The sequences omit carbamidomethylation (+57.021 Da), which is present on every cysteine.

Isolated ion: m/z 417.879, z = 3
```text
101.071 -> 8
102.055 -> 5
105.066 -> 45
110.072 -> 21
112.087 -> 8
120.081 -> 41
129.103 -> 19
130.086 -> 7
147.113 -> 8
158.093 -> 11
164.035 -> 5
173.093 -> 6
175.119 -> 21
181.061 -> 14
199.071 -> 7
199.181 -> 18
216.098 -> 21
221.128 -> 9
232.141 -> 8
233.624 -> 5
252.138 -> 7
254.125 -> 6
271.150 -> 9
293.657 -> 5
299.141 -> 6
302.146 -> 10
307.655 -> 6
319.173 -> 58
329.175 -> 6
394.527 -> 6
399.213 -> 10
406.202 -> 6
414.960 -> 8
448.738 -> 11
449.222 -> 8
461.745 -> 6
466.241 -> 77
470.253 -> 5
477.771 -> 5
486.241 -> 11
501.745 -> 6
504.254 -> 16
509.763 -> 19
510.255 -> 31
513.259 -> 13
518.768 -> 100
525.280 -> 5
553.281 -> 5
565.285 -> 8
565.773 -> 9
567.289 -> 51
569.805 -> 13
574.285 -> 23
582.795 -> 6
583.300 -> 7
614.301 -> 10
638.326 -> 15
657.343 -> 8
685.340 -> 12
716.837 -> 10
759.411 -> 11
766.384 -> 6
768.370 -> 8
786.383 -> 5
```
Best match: SQNRQATFSGR
Probability: 99%
Molecular formula: C50H82N20O18
Calculated mass: 1250.6116 Da
Explained intensity: 67%
Backbone bonds with an ion: 10 of 10
Source protein: MAX gene-associated protein (MGA, Q8IWI9)
Position in protein: 900-910
Organism: Homo sapiens
Measured neutral mass: 1250.615 Da
Explained peaks:
```text
101.071 -> 8 "imm Q"
102.055 -> 5 "?"
105.066 -> 45 "?"
110.072 -> 21 "?"
112.087 -> 8 "imm R-17"
120.081 -> 41 "imm F"
129.103 -> 19 "?"
130.086 -> 7 "?"
147.113 -> 8 "?"
158.093 -> 11 "y(1)-17"
164.035 -> 5 "?"
173.093 -> 6 "int(AT)"
175.119 -> 21 "y(1)"
181.061 -> 14 "?"
199.071 -> 7 "b(2)-17"
199.181 -> 18 "?"
216.098 -> 21 "b(2)"
221.128 -> 9 "?"
232.141 -> 8 "y(2)"
233.624 -> 5 "y(4)(2+)"
252.138 -> 7 "?"
254.125 -> 6 "?"
271.150 -> 9 "int(NR)"
293.657 -> 5 "?"
299.141 -> 6 "b(5)-17(2+)"
302.146 -> 10 "a(3)"
307.655 -> 6 "b(5)(2+)"
319.173 -> 58 "y(3)"
329.175 -> 6 "?"
394.527 -> 6 "?"
399.213 -> 10 "int(QNR)"
406.202 -> 6 "?"
414.960 -> 8 "?"
448.738 -> 11 "?"
449.222 -> 8 "?"
461.745 -> 6 "y(8)(2+)"
466.241 -> 77 "y(4)"
470.253 -> 5 "?"
477.771 -> 5 "?"
486.241 -> 11 "b(4)"
501.745 -> 6 "b(9)-18(2+)"
504.254 -> 16 "?"
509.763 -> 19 "y(9)-18(2+)"
510.255 -> 31 "y(9)-17(2+)"
513.259 -> 13 "?"
518.768 -> 100 "y(9)(2+)"
525.280 -> 5 "?"
553.281 -> 5 "?"
565.285 -> 8 "?"
565.773 -> 9 "?"
567.289 -> 51 "y(5)"
569.805 -> 13 "?"
574.285 -> 23 "y(10)-17(2+)"
582.795 -> 6 "y(10)(2+)"
583.300 -> 7 "y(10)(2+) 13C"
614.301 -> 10 "b(5)"
638.326 -> 15 "y(6)"
657.343 -> 8 "a(6)"
685.340 -> 12 "b(6)"
716.837 -> 10 "?"
759.411 -> 11 "?"
766.384 -> 6 "y(7)"
768.370 -> 8 "b(7)-18"
786.383 -> 5 "b(7)"
```

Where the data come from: The biological material was derived from Homo sapiens. Experimental condition: strain: U2OS; treatment: hydroxyurea; time: 2 h; extract: His10-SUMO-2 conjugate purification (denaturing). Proteolysis: trypsin. Frag. method: HCD.